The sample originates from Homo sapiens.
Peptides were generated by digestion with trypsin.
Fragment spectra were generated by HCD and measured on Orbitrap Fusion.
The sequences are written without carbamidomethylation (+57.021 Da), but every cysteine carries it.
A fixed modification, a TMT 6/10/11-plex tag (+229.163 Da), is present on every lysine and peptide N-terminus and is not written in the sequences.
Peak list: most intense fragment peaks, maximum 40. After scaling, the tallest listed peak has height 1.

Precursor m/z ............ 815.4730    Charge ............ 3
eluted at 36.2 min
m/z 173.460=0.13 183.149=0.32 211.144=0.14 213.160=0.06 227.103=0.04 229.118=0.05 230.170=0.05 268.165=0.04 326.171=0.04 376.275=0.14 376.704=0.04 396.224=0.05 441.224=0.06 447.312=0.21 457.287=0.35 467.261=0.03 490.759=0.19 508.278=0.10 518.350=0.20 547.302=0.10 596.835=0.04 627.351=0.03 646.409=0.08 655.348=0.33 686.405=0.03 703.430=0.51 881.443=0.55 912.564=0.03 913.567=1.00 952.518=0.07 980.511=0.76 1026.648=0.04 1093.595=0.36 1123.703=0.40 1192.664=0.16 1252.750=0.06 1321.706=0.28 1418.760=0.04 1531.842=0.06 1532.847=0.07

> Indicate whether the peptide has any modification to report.
No modifications to list.

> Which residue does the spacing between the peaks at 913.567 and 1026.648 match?
They sit 113.081 apart, and that matches leucine or isoleucine (L/I) (residue mass 113.084).

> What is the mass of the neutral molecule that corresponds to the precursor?
2443.397 Da, where the mass equals 3 times (m/z − 1.00728).

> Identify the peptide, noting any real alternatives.
FMFPEVIVEPIPIGQAAK, near certain, 99%

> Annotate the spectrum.
int PI-CO	183.149
int PI	211.144
int VI	213.160
int PE	227.103
int EV	229.118
intact tag	230.170
int PIG	268.165
int PEV	326.171
y1	376.275
int PIGQ	396.224
y2	447.312
y7++	457.287
int PIGQA	467.261
b2	508.278
y3	518.350
a3	627.351
y4	646.409
b3	655.348
y5-NH3	686.405
y5	703.430
b5	881.443
y7	913.567
a6	952.518
b6	980.511
y8	1026.648
b7	1093.595
y9	1123.703
b8	1192.664
y10	1252.750
b9	1321.706
b10	1418.760
b11	1531.842
b11 M+1	1532.847

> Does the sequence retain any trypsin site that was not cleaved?
None were missed.

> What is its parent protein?
Nucleoside diphosphate kinase homolog 5 (NME5, P56597), residues 141 to 158.